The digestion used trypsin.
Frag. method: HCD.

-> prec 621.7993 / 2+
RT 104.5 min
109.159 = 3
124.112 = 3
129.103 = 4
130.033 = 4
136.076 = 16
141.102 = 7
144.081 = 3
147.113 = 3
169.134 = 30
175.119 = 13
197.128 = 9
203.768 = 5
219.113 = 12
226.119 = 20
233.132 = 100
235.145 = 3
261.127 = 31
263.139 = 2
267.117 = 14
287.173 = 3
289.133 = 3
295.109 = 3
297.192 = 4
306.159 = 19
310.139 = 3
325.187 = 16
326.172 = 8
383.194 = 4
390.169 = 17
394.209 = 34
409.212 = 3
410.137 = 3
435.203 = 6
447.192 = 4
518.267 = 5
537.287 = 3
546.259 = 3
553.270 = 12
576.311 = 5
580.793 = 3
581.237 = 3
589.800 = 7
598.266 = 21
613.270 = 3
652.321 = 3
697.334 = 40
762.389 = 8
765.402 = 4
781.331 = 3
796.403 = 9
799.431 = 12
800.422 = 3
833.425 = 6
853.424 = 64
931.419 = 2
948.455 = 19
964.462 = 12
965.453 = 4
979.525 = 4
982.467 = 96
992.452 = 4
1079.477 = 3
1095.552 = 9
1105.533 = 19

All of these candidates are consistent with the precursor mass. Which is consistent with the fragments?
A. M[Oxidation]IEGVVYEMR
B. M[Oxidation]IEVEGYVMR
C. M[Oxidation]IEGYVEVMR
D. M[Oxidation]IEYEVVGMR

Candidate A.

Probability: 99%
Marked peaks: {"Imm-Y": 136.08, "y1": 175.12, "b2-CH4SO": 197.13, "a2": 233.13, "int VY-CO": 235.15, "b2": 261.13, "int VY": 263.14, "y2-NH3": 289.13, "y2": 306.16, "b3-CH4SO": 326.17, "b4-CH4SO": 383.19, "b3": 390.17, "y3": 435.20, "b4": 447.19, "a5": 518.27, "b5": 546.26, "y4-NH3": 581.24, "prec-CH4SO²⁺": 589.80, "y4": 598.27, "y5": 697.33, "y6": 796.40, "y7": 853.42, "y8-H2O": 964.46, "y8": 982.47, "y9": 1095.55}